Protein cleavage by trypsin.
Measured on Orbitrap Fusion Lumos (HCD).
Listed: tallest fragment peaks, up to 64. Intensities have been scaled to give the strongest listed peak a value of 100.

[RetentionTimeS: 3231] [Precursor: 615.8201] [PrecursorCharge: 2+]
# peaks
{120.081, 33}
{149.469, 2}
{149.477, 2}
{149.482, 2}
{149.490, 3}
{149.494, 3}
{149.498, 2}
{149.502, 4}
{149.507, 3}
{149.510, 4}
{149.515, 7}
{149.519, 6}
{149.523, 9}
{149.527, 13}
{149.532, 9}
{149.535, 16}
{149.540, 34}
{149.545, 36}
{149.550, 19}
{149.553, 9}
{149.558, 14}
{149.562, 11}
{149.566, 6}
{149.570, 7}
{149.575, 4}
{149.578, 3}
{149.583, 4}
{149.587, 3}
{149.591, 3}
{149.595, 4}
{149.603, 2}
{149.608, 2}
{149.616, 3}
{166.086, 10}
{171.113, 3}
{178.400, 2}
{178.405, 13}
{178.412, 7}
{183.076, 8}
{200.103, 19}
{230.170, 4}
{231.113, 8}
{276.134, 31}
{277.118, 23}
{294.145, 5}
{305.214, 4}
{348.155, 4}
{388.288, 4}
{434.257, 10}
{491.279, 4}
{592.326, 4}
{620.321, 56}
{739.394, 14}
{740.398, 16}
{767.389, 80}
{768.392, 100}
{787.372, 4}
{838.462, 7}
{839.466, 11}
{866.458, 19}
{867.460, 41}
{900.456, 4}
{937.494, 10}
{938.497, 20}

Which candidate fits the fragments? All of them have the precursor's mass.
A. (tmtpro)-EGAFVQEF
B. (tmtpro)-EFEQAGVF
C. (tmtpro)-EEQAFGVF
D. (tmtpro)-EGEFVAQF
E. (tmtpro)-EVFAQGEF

D fits best.

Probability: 99%
Interpreted peaks: y1 +F at 166.086; y2 +Q at 294.145; b1 +(tmtpro)-E at 434.257; b2 +G at 491.279; b3 +E at 620.321; b4 +F at 767.389; b5 +V at 866.458; b6 +A at 937.494; y2-H2O at 276.134; y2-NH3 at 277.118; y3-NH3 at 348.155; a3 at 592.326; a4 at 739.394; a5 at 838.462; immonium F at 120.081; whole tag at 305.214